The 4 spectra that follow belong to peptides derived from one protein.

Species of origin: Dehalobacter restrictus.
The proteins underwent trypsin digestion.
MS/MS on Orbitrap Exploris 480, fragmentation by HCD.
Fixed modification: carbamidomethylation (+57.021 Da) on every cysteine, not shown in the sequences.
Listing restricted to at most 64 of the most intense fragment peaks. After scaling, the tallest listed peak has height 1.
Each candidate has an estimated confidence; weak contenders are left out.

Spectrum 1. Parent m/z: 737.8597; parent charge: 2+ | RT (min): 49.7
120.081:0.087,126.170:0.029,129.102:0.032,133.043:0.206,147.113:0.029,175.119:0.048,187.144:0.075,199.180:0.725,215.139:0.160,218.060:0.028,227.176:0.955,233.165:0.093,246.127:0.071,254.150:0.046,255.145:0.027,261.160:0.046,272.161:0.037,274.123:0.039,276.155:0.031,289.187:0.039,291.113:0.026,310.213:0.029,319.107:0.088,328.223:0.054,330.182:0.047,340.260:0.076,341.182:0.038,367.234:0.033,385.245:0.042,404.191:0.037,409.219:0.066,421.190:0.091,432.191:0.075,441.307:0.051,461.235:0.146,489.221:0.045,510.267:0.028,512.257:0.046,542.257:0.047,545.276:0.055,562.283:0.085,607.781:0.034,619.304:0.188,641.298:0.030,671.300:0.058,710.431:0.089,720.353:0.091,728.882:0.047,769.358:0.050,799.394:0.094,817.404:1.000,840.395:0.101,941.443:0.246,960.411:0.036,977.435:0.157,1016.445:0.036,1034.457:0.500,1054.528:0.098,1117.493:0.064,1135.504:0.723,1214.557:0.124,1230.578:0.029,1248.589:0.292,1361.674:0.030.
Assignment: FLCITAQEHAER [very high, 99%]
Matched peaks:
120.081:0.087 Imm-F,126.170:0.029 unassigned,129.102:0.032 unassigned,133.043:0.206 Imm-C(cam),147.113:0.029 unassigned,175.119:0.048 y1+,187.144:0.075 unassigned,199.180:0.725 unassigned,215.139:0.160 unassigned,218.060:0.028 unassigned,227.176:0.955 unassigned,233.165:0.093 a2+,246.127:0.071 unassigned,254.150:0.046 unassigned,255.145:0.027 unassigned,261.160:0.046 b2+,272.161:0.037 unassigned,274.123:0.039 unassigned,276.155:0.031 unassigned,289.187:0.039 unassigned,291.113:0.026 unassigned,310.213:0.029 unassigned,319.107:0.088 unassigned,328.223:0.054 unassigned,330.182:0.047 unassigned,340.260:0.076 unassigned,341.182:0.038 unassigned,367.234:0.033 unassigned,385.245:0.042 unassigned,404.191:0.037 unassigned,409.219:0.066 unassigned,421.190:0.091 b3+,432.191:0.075 unassigned,441.307:0.051 unassigned,461.235:0.146 unassigned,489.221:0.045 unassigned,510.267:0.028 unassigned,512.257:0.046 y4+,542.257:0.047 unassigned,545.276:0.055 unassigned,562.283:0.085 unassigned,607.781:0.034 y10++,619.304:0.188 unassigned,641.298:0.030 y5+,671.300:0.058 unassigned,710.431:0.089 unassigned,720.353:0.091 unassigned,728.882:0.047 unassigned,769.358:0.050 y6+,799.394:0.094 unassigned,817.404:1.000 unassigned,840.395:0.101 y7+,941.443:0.246 y8+,960.411:0.036 unassigned,977.435:0.157 unassigned,1016.445:0.036 unassigned,1034.457:0.500 unassigned,1054.528:0.098 y9+,1117.493:0.064 unassigned,1135.504:0.723 unassigned,1214.557:0.124 y10+,1230.578:0.029 unassigned,1248.589:0.292 unassigned,1361.674:0.030 unassigned.
Another precursor seems to contribute: ILITGCPTGTGQEK, 2+, precursor 737.88. Ions: y1+ 147.11, b2+ 227.18, y2+ 276.16, b3+ 340.26, b4+ 441.31, y4+ 461.24, y5+ 562.28, y6+ 619.30, y7+ 720.35, y8+ 817.40, y9+ 977.44, y10+ 1034.46, y11+ 1135.50, y12+ 1248.59, y13+ 1361.67

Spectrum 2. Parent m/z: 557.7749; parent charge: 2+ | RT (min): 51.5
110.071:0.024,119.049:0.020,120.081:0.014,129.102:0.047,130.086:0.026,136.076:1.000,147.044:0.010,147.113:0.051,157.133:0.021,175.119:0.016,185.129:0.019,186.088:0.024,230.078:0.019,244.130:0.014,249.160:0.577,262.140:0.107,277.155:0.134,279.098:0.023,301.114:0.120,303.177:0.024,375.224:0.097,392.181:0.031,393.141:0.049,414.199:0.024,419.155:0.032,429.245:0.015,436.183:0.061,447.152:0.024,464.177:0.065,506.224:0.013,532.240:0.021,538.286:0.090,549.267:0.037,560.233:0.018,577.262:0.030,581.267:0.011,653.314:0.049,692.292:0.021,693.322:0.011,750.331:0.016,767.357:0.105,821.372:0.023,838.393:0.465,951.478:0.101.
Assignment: YLANDYLDK [very high, 99%]
Matched peaks:
110.071:0.024 unassigned,119.049:0.020 unassigned,120.081:0.014 unassigned,129.102:0.047 y1-H2O+,130.086:0.026 y1-NH3+,136.076:1.000 Imm-Y,147.044:0.010 unassigned,147.113:0.051 y1+,157.133:0.021 int(LA-CO),175.119:0.016 unassigned,185.129:0.019 int(LA),186.088:0.024 int(AN),230.078:0.019 int(ND),244.130:0.014 y2-H2O+,249.160:0.577 a2+,262.140:0.107 y2+,277.155:0.134 b2+,279.098:0.023 int(DY),301.114:0.120 int(AND),303.177:0.024 unassigned,375.224:0.097 y3+,392.181:0.031 int(DYL),393.141:0.049 int(NDY),414.199:0.024 int(LAND),419.155:0.032 unassigned,429.245:0.015 unassigned,436.183:0.061 unassigned,447.152:0.024 unassigned,464.177:0.065 int(ANDY),506.224:0.013 int(NDYL),532.240:0.021 unassigned,538.286:0.090 y4+,549.267:0.037 a5+,560.233:0.018 b5-NH3+,577.262:0.030 b5+,581.267:0.011 unassigned,653.314:0.049 y5+,692.292:0.021 unassigned,693.322:0.011 unassigned,750.331:0.016 y6-NH3+,767.357:0.105 y6+,821.372:0.023 y7-NH3+,838.393:0.465 y7+,951.478:0.101 y8+.

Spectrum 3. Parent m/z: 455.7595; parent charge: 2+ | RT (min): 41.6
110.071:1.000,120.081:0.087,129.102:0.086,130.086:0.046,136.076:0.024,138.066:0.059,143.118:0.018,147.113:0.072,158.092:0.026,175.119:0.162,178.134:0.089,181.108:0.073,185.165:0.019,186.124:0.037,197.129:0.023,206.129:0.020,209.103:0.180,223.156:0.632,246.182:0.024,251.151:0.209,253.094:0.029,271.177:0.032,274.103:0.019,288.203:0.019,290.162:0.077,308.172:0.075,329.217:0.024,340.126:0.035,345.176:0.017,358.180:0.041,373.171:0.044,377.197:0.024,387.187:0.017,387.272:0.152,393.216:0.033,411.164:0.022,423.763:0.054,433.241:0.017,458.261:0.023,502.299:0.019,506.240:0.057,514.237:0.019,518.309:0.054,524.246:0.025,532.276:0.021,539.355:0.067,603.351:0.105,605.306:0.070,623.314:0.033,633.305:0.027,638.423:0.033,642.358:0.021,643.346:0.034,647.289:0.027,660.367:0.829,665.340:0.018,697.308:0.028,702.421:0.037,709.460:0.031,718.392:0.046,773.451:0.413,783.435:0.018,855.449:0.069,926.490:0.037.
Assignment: HIGTDVIR [very high, 99%]
Matched peaks:
110.071:1.000 Imm-H,120.081:0.087 unassigned,129.102:0.086 unassigned,130.086:0.046 unassigned,136.076:0.024 unassigned,138.066:0.059 unassigned,143.118:0.018 unassigned,147.113:0.072 unassigned,158.092:0.026 y1-NH3+,175.119:0.162 y1+,178.134:0.089 unassigned,181.108:0.073 unassigned,185.165:0.019 unassigned,186.124:0.037 unassigned,197.129:0.023 unassigned,206.129:0.020 unassigned,209.103:0.180 unassigned,223.156:0.632 a2+,246.182:0.024 unassigned,251.151:0.209 b2+,253.094:0.029 unassigned,271.177:0.032 y2-NH3+,274.103:0.019 int(GTD),288.203:0.019 y2+,290.162:0.077 b3-H2O+,308.172:0.075 b3+,329.217:0.024 unassigned,340.126:0.035 unassigned,345.176:0.017 unassigned,358.180:0.041 unassigned,373.171:0.044 int(GTDV),377.197:0.024 unassigned,387.187:0.017 int(IGTD),387.272:0.152 y3+,393.216:0.033 unassigned,411.164:0.022 unassigned,423.763:0.054 unassigned,433.241:0.017 unassigned,458.261:0.023 unassigned,502.299:0.019 y4+,506.240:0.057 b5-H2O+,514.237:0.019 unassigned,518.309:0.054 unassigned,524.246:0.025 b5+,532.276:0.021 unassigned,539.355:0.067 unassigned,603.351:0.105 y5+,605.306:0.070 b6-H2O+,623.314:0.033 b6+,633.305:0.027 unassigned,638.423:0.033 unassigned,642.358:0.021 y6-H2O+,643.346:0.034 y6-NH3+,647.289:0.027 unassigned,660.367:0.829 y6+,665.340:0.018 unassigned,697.308:0.028 unassigned,702.421:0.037 unassigned,709.460:0.031 unassigned,718.392:0.046 b7-H2O+,773.451:0.413 y7+,783.435:0.018 unassigned,855.449:0.069 unassigned,926.490:0.037 unassigned.
Another precursor seems to contribute: VSDHAHLVEAMR, 3+, precursor 455.56. Ions: y3+ 377.20, b6+ 647.29, y7+ 855.45, y8+ 926.49

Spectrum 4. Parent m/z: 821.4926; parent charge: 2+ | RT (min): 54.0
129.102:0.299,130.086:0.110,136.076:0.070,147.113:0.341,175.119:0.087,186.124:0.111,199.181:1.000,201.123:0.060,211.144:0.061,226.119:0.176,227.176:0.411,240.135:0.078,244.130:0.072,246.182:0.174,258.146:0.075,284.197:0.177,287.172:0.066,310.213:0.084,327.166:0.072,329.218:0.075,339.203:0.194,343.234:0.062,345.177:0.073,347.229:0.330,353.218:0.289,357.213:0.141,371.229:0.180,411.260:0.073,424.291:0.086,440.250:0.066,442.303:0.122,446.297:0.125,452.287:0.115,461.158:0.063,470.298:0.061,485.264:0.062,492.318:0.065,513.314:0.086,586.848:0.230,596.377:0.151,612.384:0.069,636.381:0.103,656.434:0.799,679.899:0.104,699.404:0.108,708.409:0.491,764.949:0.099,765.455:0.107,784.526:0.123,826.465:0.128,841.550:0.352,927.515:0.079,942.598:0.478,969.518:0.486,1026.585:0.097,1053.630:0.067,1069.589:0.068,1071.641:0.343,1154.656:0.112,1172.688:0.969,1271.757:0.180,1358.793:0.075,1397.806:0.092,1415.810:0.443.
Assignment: LIGSVTETGKPLVTVK [very high, 99%]
Matched peaks:
129.102:0.299 y1-H2O+,130.086:0.110 y1-NH3+,136.076:0.070 unassigned,147.113:0.341 y1+,175.119:0.087 unassigned,186.124:0.111 int(GK),199.181:1.000 a2+,201.123:0.060 int(VT),211.144:0.061 int(PL),226.119:0.176 int(GSV-H2O),227.176:0.411 b2+,240.135:0.078 int(IGS-H2O),244.130:0.072 int(GSV),246.182:0.174 y2+,258.146:0.075 int(IGS),284.197:0.177 b3+,287.172:0.066 int(TGK),310.213:0.084 int(PLV),327.166:0.072 unassigned,329.218:0.075 y3-H2O+,339.203:0.194 unassigned,343.234:0.062 a4+,345.177:0.073 int(GSVT),347.229:0.330 y3+,353.218:0.289 b4-H2O+,357.213:0.141 int(IGSV),371.229:0.180 b4+,411.260:0.073 int(PLVT),424.291:0.086 unassigned,440.250:0.066 unassigned,442.303:0.122 a5+,446.297:0.125 y4+,452.287:0.115 b5-H2O+,461.158:0.063 unassigned,470.298:0.061 b5+,485.264:0.062 b10-NH3++,492.318:0.065 unassigned,513.314:0.086 unassigned,586.848:0.230 y11++,596.377:0.151 unassigned,612.384:0.069 unassigned,636.381:0.103 y12++,656.434:0.799 y6+,679.899:0.104 y13++,699.404:0.108 y14-H2O++,708.409:0.491 y14++,764.949:0.099 y15++,765.455:0.107 y15++ isotope,784.526:0.123 y7+,826.465:0.128 unassigned,841.550:0.352 y8+,927.515:0.079 unassigned,942.598:0.478 y9+,969.518:0.486 b10-NH3+,1026.585:0.097 unassigned,1053.630:0.067 y10-H2O+,1069.589:0.068 unassigned,1071.641:0.343 y10+,1154.656:0.112 unassigned,1172.688:0.969 y11+,1271.757:0.180 y12+,1358.793:0.075 y13+,1397.806:0.092 y14-H2O+,1415.810:0.443 y14+.

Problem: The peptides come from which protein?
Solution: Hydrogenase expression/formation protein HypE (hypE, A0A857DH70).

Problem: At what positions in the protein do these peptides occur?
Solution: YLANDYLDK (25-33), HIGTDVIR (150-157), FLCITAQEHAER (266-277), LIGSVTETGKPLVTVK (293-308).

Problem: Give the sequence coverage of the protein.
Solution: 14% (45 of 329 residues).